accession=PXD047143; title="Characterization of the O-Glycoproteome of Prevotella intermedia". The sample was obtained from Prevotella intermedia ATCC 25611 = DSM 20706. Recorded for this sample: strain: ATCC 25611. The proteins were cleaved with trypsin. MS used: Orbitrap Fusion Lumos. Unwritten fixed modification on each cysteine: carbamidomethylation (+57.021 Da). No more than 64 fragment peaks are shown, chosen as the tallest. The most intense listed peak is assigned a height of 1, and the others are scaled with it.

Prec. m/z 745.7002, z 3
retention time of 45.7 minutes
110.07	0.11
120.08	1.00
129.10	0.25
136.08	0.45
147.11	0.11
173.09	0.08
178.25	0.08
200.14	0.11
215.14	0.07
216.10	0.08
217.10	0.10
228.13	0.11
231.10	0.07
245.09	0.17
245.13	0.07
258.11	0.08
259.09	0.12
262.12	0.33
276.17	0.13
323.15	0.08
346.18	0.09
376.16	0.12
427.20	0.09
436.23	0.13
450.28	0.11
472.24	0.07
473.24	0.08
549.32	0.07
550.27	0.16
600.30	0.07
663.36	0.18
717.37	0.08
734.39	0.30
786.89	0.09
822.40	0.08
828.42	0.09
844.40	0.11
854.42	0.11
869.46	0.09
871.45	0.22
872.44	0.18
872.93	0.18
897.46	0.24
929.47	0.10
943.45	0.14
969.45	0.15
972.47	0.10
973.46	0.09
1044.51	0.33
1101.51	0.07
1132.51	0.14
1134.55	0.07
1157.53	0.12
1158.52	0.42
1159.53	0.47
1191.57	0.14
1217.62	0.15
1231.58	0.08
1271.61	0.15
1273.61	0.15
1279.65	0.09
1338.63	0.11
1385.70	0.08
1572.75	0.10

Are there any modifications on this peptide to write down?
The answer is no.

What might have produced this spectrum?
NAHLNIAYFFTDYEKFNK (secure, 99%)

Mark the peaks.
110.07 (Imm-H) | 120.08 (Imm-F) | 129.10 (y1-H2O) | 136.08 (Imm-Y) | 147.11 (y1) | 323.15 (b3) | 436.23 (b4) | 550.27 (b5) | 663.36 (b6) | 717.37 (b7-NH3) | 734.39 (b7) | 828.42 (y6) | 869.46 (a8) | 897.46 (b8) | 943.45 (y7) | 1191.57 (y9) | 1338.63 (y10) | 1572.75 (y12)

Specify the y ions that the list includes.
y1, y6, y7, y9, y10 and y12.

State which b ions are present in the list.
b3, b4, b5, b6, b7 and b8.

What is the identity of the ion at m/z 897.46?
Assignment for m/z 897.46: b8, i.e. the first 8 residues (NAHLNIAY), charge 1+.